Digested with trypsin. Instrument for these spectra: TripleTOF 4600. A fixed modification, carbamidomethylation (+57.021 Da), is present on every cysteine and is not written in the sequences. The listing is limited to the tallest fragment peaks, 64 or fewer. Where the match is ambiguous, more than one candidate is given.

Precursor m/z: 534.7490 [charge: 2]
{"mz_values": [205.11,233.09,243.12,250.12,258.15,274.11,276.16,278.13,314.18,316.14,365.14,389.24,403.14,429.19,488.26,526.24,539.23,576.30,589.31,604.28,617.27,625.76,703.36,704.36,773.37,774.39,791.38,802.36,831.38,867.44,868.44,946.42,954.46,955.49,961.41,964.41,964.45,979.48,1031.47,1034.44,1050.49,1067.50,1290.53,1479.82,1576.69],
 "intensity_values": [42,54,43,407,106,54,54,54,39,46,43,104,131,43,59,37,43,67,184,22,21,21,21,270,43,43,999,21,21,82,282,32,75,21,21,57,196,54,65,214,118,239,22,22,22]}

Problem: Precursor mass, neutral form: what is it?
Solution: Neutral mass = 2 × (m/z − 1.00728) = 1067.483 Da.

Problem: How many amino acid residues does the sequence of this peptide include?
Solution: Number of residues: 9.

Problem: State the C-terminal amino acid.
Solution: K, that is, lysine.

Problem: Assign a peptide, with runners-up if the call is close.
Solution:
* NYSDAELEK (confidence 99%)

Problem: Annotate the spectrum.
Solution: 276.16 y2 +EK, 389.24 y3 +L, 589.31 y5 +AE, 704.36 y6 +D, 791.38 y7 +S, 954.46 y8 +Y, 365.14 b3 +NYS, 773.37 y7-H2O, 250.12 a2, 526.24 precursor-NH3++

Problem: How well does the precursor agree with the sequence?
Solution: Theoretical m/z = 534.7458, thus error = +5.9 ppm.

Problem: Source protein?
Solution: Glutamate dehydrogenase (XELAEV_18034956mg, A0A974CEW5), residues 174 to 182.